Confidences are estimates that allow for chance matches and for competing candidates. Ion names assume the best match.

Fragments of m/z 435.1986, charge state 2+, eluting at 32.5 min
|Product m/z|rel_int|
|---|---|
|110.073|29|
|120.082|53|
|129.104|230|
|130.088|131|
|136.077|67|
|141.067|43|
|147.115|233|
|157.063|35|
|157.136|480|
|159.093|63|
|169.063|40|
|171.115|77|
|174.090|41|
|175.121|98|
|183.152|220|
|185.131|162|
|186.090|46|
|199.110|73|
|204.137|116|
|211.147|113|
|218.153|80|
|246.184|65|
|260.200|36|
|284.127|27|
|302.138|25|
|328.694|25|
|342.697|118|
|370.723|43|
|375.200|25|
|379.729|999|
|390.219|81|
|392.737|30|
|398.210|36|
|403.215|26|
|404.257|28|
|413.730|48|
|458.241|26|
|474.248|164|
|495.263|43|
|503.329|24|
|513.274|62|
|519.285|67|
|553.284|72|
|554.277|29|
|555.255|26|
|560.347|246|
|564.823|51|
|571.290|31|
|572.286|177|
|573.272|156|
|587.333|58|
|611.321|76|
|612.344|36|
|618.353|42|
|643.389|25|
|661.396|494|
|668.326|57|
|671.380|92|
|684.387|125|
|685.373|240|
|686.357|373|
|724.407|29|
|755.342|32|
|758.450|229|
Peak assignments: 147.115 (y1) | 204.137 (y2) | 390.219 (y3) | 553.284 (y4) | 755.342 (y6) | 129.104 (y1-H2O) | 130.088 (y1-NH3) | 174.090 (a2) | 136.077 (Imm-Y) | 159.093 (Imm-W)
Suggested sequence: NSDYWGK (0.90)
Formula: C39H52N10O13
Mass error: +12.8 ppm
Measured neutral mass: 868.383 Da
Probable co-eluting peptide: ANKQELVDSVAK, 3+, precursor 434.58. Ions: 186.090 (b2) | 218.153 (y2) | 404.257 (y4) | 519.285 (y5) | 571.290 (b5) | 618.353 (y6)

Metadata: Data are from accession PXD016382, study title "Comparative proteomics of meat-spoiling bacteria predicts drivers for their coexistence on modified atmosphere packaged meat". Conditions of this sample: material: bacterial cells; medium: meat simulation medium; time: exponential growth phase. Protease: trypsin. The measurements used Q Exactive HF-X as the mass spectrometer and HCD for fragmentation.